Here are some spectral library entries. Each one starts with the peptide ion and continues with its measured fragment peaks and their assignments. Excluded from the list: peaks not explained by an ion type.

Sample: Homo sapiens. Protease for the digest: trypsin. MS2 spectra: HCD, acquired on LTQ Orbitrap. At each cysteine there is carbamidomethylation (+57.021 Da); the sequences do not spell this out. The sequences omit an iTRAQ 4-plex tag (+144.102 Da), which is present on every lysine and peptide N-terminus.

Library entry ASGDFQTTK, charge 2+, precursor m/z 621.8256
```text
120.081/8 [immonium F]
188.150/3 [a(1)]
216.146/4 [b(1)]
274.189/3 [y(1)-17]
291.216/56 [y(1)]
360.201/5 [b(3)]
374.254/2 [y(2)-18]
392.263/37 [y(2)]
457.217/4 [b(4)-18]
475.228/100 [b(4)]
475.297/3 [y(3)-18]
493.311/37 [y(3)]
603.359/4 [y(4)-18]
604.345/10 [y(4)-17]
612.829/14 [precursor-18^2]
613.330/15 [precursor-18^2 13C]
750.355/12 [b(6)]
750.431/2 [y(5)-18]
768.438/24 [y(5)]
1027.520/4 [y(8)]
```
Confidence in the match: 0.90

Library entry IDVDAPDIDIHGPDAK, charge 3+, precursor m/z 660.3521
```text
110.071/76 [immonium H]
141.102/8 [AP-28 internal]
145.108/29 [tag ion]
167.092/18 [HG-28 internal]
169.097/7 [AP internal]
195.087/13 [HG internal]
213.087/16 [PD internal]
251.149/17 [IH internal]
291.215/73 [y(1)]
362.253/100 [y(2)]
373.221/22 [b(2)]
384.708/17 [y(6)^2]
441.197/11 [PDID internal]
441.252/8 [y(7)^2]
472.292/10 [b(3)]
477.280/16 [y(3)]
574.333/32 [y(4)]
587.316/36 [b(4)]
631.353/75 [y(5)]
658.353/32 [b(5)]
768.415/13 [y(6)]
```
Confidence in the match: 0.99

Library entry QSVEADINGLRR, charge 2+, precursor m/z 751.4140
```text
112.086/13 [immonium R-17]
145.108/34 [tag ion]
158.091/16 [y(1)-17]
175.118/41 [y(1)]
273.168/15 [b(1)]
360.199/13 [b(2)]
431.272/16 [a(3)]
441.255/23 [b(3)-18]
459.268/25 [b(3)]
501.324/10 [y(4)]
560.314/10 [a(4)]
588.312/35 [b(4)]
659.348/15 [b(5)]
664.355/9 [b(11)^2]
664.858/14 [b(11)^2 13C]
711.426/19 [y(6)-17]
728.450/48 [y(6)]
742.410/37 [precursor-18^2]
742.903/100 [precursor-17^2]
774.374/56 [b(6)]
```
Confidence in the match: 0.99